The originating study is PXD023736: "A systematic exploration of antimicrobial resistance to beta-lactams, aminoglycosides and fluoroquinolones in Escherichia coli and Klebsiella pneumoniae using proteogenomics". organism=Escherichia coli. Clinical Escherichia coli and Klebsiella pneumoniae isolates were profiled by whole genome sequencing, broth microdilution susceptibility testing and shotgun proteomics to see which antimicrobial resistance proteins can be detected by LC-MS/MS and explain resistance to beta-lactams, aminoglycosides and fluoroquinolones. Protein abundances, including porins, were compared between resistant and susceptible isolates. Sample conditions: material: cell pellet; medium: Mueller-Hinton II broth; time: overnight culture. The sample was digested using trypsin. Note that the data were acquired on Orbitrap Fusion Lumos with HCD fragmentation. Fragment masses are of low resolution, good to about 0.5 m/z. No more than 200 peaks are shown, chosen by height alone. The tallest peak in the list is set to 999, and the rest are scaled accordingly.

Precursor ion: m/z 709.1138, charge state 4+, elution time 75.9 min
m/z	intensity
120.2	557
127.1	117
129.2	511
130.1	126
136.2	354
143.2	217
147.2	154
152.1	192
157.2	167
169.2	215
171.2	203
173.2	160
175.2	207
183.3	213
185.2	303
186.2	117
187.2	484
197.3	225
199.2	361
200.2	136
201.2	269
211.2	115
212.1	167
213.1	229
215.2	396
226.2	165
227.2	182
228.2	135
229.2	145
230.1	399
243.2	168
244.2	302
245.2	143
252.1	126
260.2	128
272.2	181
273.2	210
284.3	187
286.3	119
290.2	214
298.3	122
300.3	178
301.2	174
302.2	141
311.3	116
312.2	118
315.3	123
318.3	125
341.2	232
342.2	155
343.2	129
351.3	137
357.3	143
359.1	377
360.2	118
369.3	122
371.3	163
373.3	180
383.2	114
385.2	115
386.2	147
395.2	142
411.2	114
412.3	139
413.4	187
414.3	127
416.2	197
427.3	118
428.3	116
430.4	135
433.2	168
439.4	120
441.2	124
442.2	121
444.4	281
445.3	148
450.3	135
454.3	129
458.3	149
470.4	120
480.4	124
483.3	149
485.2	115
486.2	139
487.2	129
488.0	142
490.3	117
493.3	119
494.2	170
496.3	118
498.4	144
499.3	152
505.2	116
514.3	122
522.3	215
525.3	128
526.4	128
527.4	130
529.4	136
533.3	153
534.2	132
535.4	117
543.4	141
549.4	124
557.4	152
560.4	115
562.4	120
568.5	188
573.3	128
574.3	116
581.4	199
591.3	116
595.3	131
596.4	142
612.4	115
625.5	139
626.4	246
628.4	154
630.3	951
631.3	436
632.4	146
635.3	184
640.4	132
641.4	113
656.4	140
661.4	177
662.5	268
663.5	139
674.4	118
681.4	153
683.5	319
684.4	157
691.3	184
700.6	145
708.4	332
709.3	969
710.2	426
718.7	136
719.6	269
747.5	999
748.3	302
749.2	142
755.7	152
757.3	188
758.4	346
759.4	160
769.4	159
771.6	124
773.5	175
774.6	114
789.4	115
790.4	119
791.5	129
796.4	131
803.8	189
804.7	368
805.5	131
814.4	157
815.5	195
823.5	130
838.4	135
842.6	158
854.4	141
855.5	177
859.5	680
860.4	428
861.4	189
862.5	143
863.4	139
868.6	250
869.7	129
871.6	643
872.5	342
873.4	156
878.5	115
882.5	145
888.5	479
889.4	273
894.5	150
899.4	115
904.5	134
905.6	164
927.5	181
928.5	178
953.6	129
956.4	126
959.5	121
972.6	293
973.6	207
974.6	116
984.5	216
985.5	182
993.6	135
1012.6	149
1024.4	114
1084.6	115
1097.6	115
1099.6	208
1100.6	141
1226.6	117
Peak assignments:
ion	m/z
y13++	747.5
y5	630.3
y7	859.5
Imm-F	120.2
y5 13C	631.3
y7 13C	860.4
b2	230.1
b3	359.1
Imm-Y	136.2
y6	758.4
y11++	683.5
y8	972.6
y15++ or y23+++	868.6
b9	984.5
y8 13C	973.6
y1	175.2
y2	272.2
b8	927.5
y6 13C	759.4
b7	814.4
y4	533.3
y3	386.2
b7-H2O	796.4
y17++	953.6
b3 13C	360.2
b11	1226.6
y5-H2O	612.4
b10	1097.6
Match: DNEVDKILGLEIGADDYITKPFNPR as its M+1 isotope
Estimated probability: 65%
Observed mass: 2832.426 Da (M+1 peak)